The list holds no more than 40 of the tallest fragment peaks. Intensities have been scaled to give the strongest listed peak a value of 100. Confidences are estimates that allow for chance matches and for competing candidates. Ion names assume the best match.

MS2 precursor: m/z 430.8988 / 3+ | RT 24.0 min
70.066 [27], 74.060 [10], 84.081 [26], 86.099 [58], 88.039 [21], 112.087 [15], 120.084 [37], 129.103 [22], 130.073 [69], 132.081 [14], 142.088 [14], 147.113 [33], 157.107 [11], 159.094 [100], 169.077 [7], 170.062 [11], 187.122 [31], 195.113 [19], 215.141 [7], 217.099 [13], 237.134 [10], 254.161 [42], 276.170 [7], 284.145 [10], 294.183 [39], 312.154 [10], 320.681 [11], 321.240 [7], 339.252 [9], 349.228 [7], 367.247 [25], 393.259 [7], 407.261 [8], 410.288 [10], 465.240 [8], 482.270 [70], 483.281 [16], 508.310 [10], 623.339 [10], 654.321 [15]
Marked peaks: y1 147.113, y1++ 74.060, y2 294.183, y3 407.261, y4 508.310, y5 623.339, b2 254.161, b3 367.247, b4 482.270, y1-H2O 129.103, y2-H2O 276.170, b2-NH3 237.134, b3-H2O 349.228, b4-NH3 465.240, a3 339.252, int. TL 215.141, imm P 70.066, imm K-NH3 84.081, imm L/I 86.099, imm D 88.039, imm R-NH3 112.087, imm F 120.084, imm W 159.094, b4 13C 483.281
Match: RPLDWDTLFK (high, 99%)
Modifications: none
Molecular formula: C61H91N15O16
Theoretical neutral mass: 1289.6768 Da
Precursor error: -1.7 ppm
Intensity explained: 70%
Backbone bonds with an ion: 8 of 9
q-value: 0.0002
From protein: Pyruvate dehydrogenase E1 component subunit beta (LOC412522, A0A7M7RBA3)
Protein positions: 269-278
Taxon: Apis mellifera
Observed mass: 1289.675 Da
Cleavage: one end was not made by the enzyme
Residues the ladder does not order: R1-P2

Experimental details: The material is from Apis mellifera. Conditions of this sample: material: sperm; time: adult male, 2-3 weeks after emergence; method: MudPIT, strong cation exchange then C18, Agilent QTOF. Peptides were generated by digestion with trypsin.